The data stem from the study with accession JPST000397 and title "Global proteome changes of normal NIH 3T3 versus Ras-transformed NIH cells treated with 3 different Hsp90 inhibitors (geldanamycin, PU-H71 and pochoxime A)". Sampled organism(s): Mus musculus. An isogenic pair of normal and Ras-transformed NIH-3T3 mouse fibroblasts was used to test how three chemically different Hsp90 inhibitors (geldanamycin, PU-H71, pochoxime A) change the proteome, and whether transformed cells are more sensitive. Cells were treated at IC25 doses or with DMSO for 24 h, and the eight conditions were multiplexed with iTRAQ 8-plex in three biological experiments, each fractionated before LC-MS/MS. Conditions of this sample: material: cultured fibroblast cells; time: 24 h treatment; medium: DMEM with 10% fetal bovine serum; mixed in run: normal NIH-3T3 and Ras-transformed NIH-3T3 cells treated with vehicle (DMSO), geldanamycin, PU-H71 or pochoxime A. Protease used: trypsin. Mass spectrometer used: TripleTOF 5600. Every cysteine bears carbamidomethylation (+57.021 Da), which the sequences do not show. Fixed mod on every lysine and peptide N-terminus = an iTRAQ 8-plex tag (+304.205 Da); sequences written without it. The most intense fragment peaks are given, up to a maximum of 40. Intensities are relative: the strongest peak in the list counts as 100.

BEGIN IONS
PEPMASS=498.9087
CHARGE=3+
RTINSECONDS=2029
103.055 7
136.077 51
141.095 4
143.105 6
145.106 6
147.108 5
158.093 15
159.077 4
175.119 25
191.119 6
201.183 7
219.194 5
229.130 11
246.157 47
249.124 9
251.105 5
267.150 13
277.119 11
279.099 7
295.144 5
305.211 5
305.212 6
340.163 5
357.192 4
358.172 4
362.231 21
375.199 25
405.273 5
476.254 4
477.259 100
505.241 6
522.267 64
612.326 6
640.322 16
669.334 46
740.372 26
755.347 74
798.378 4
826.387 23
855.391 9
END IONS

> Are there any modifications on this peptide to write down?
No modifications to list.

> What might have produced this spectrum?
GDYDAFFEAR
How sure: 99%

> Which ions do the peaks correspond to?
477.259 b2
755.347 b4
522.267 y4
136.077 Y immonium
246.157 y2
669.334 y5
740.372 y6
175.119 y1
375.199 y3
826.387 b5
362.231 b1
640.322 b3
158.093 y1-NH3
267.150 internal FF-CO
277.119 internal FE
229.130 y2-NH3
249.124 internal FE-CO
855.391 y7
279.099 internal DY
505.241 y4-NH3
612.326 a3
305.212 cleaved tag
295.144 internal FF
358.172 y3-NH3
357.192 y3-H2O

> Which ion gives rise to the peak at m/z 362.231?
The identity of the m/z 362.231 peak is b1: the first residue (G), charge 1+.

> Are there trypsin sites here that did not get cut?
There are none.

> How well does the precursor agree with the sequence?
Using the theoretical m/z of 498.9104, one obtains an error of -3.4 ppm.